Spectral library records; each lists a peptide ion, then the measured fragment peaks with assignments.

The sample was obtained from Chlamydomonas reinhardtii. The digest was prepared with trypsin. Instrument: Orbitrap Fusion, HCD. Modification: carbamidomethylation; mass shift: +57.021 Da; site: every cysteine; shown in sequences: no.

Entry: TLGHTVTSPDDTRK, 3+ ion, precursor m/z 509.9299
101.13(0.04)
103.08(0.04)
107.47(0.04)
110.26(0.04)
113.75(0.04)
115.32(0.05)
119.05(0.04)
120.70(0.05)
122.78(0.04)
128.41(0.05)
129.10(0.20) [y1-H2O]
133.73(0.05)
142.08(0.06)
147.11(0.11) [y1]
154.17(0.05)
158.57(0.06)
159.42(0.10)
171.81(0.06)
172.57(0.06)
173.06(0.09)
173.48(1.00)
173.49(0.36)
177.24(0.11)
187.11(0.44)
187.14(0.48) [a2]
215.14(0.22) [b2]
218.96(0.07)
220.03(0.10)
220.59(0.05)
225.44(0.10)
239.01(0.11)
245.37(0.09)
252.12(0.09)
260.77(0.10)
265.23(0.09)
276.17(0.16)
308.70(0.11)
366.19(0.84) [y6 2+]
385.02(0.11)
393.10(0.11)
393.69(0.06)
400.72(0.11)
404.26(0.21) [y3]
409.22(0.11) [b4]
414.11(0.10)
431.70(0.12)
441.26(0.10)
500.76(0.13) [y9-H2O 2+]
501.26(0.14) [y9-H2O 2+ isotope]
503.26(0.14)
513.58(0.11)
515.29(0.10)
519.29(0.24) [y4]
554.54(0.11)
579.13(0.12)
603.27(0.13)
611.87(0.10)
616.99(0.12)
634.32(0.32) [y5]
645.57(0.10)
657.33(0.25) [y12 2+]
666.80(0.10)
682.88(0.11)
725.09(0.09)
731.37(0.42) [y6]
733.35(0.18)
757.68(0.10)
764.43(0.11)
769.00(0.10)
777.47(0.11)
802.35(0.12)
803.35(0.25)
804.38(0.32)
819.30(0.11)
826.75(0.11)
892.43(0.10)
902.73(0.10)
905.82(0.11)
911.39(0.13)
919.45(0.13) [y8]
992.96(0.10)
1012.86(0.10)
1016.59(0.12)
1049.85(0.11)
1061.68(0.12)
1096.80(0.11)
1140.10(0.11)
1149.20(0.10)
1274.01(0.11)
1314.54(0.10)
1401.56(0.11)
1420.41(0.12)
1472.80(0.10)
Match confidence: high, 99%

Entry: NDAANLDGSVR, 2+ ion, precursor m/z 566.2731
129.10(0.06)
141.07(0.06)
143.08(0.05) [internal-AA]
147.11(0.07)
167.44(0.04)
173.48(0.90)
173.49(0.22)
175.12(0.15) [y1]
184.07(0.14)
187.07(0.05) [internal-DA]
195.08(0.04)
198.88(0.05)
202.08(0.20) [a2]
212.07(0.10) [b2-H2O]
213.05(0.07) [b2-NH3]
223.14(0.05)
225.76(0.05)
230.08(0.86) [b2]
232.32(0.05)
240.10(0.07)
240.56(0.05)
242.08(0.07)
245.45(0.03)
258.30(0.05)
264.40(0.05)
266.08(0.07)
268.09(0.05)
273.12(0.08) [a3]
274.19(0.06) [y2]
277.83(0.04)
282.37(0.04)
283.10(0.07) [b3-H2O]
284.09(0.18) [b3-NH3]
298.44(0.05)
301.11(0.67) [b3]
309.58(0.05)
324.31(0.05)
326.72(0.05)
354.14(0.07) [b4-H2O]
372.15(0.14) [b4]
399.67(0.05)
414.49(0.07)
418.24(0.70) [y4]
441.17(0.05)
464.28(0.05)
469.17(0.07) [b5-NH3]
476.22(0.05)
503.20(0.05)
503.67(0.06)
509.29(0.05)
514.24(0.08)
516.24(0.05) [y5-NH3]
517.04(0.05)
522.29(0.06)
529.74(0.05)
533.27(0.78) [y5]
557.30(0.11)
558.27(0.07)
569.42(0.05)
582.25(0.07) [b6-NH3]
585.67(0.06)
586.77(0.05)
602.02(0.05)
606.80(0.05)
616.52(0.05)
636.55(0.05)
638.33(0.05)
641.63(0.06)
642.06(0.05)
646.35(0.58) [y6]
651.19(0.05)
651.80(0.05)
661.35(0.13)
661.39(0.05)
679.03(0.05)
743.37(0.11) [y7-NH3]
750.91(0.05)
760.39(1.00) [y7]
784.26(0.05)
799.08(0.05)
814.41(0.06) [y8-NH3]
831.43(0.91) [y8]
842.40(0.05)
848.46(0.05)
850.03(0.06)
851.49(0.05)
871.56(0.05)
885.44(0.07) [y9-NH3]
902.47(0.58) [y9]
918.13(0.06)
922.05(0.05)
931.02(0.06)
945.97(0.06)
1016.27(0.05)
1017.23(0.06)
1027.48(0.17)
1044.56(0.05)
1101.94(0.05)
1123.54(0.06)
1133.73(0.05)
Match confidence: high, 99%

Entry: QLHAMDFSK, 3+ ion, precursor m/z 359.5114
110.07(0.17) [imm. H]
120.08(0.19) [imm. F]
129.10(0.26) [y1-H2O]
130.09(0.12) [y1-NH3]
136.08(0.05)
147.11(0.17) [y1]
155.45(0.03)
157.13(0.05)
159.09(0.10)
163.08(0.34)
169.13(0.21)
171.11(0.03)
173.48(1.00)
175.12(0.30)
181.06(0.06)
199.96(0.03)
201.12(0.03)
203.12(0.03)
208.18(0.03)
208.67(0.03)
209.10(0.04)
209.79(0.03)
216.13(0.05) [y2-H2O]
217.11(0.03) [b4-NH3 2+]
217.14(0.12)
224.14(0.04) [b2-H2O]
226.08(0.05)
226.12(0.04)
234.14(0.22) [y2]
235.11(0.07)
242.62(0.03)
244.63(0.23)
250.59(0.03)
256.02(0.03)
261.16(0.11)
262.29(0.03)
267.61(0.03)
285.14(0.03)
288.20(0.03)
305.89(0.03)
307.10(0.03)
323.02(0.13)
325.13(0.03)
330.56(0.03)
334.19(0.10)
339.17(0.03)
339.65(0.07) [b6-H2O 2+]
344.17(0.05)
345.40(0.03)
350.18(0.18)
353.84(0.03)
361.20(0.34) [b3-H2O]
362.18(0.29) [b3-NH3]
365.80(0.03)
369.89(0.03)
377.20(0.03)
380.35(0.03)
381.21(0.10) [y3]
401.41(0.03)
404.62(0.03)
405.22(0.04)
432.24(0.04) [b4-H2O]
433.22(0.25) [b4-NH3]
448.23(0.06)
455.17(0.06) [internal-HAMD]
470.43(0.04)
473.31(0.09)
474.28(0.11)
478.23(0.05) [y4-H2O]
486.12(0.03)
496.24(0.07) [y4]
499.14(0.03)
514.29(0.03)
527.45(0.03)
555.46(0.03)
561.32(0.09)
589.31(0.03)
594.40(0.03)
604.35(0.04)
624.01(0.03)
627.28(0.04) [y5]
653.27(0.03)
679.29(0.12) [b6-NH3]
694.22(0.03)
698.32(0.05) [y6]
735.78(0.03)
737.88(0.03)
746.59(0.03)
749.95(0.03)
781.83(0.03)
791.82(0.03)
792.82(0.03)
871.48(0.03)
916.07(0.03)
940.84(0.04)
945.86(0.03)
961.90(0.03)
989.05(0.03)
993.69(0.03)
1079.11(0.03)
Match confidence: high, 99%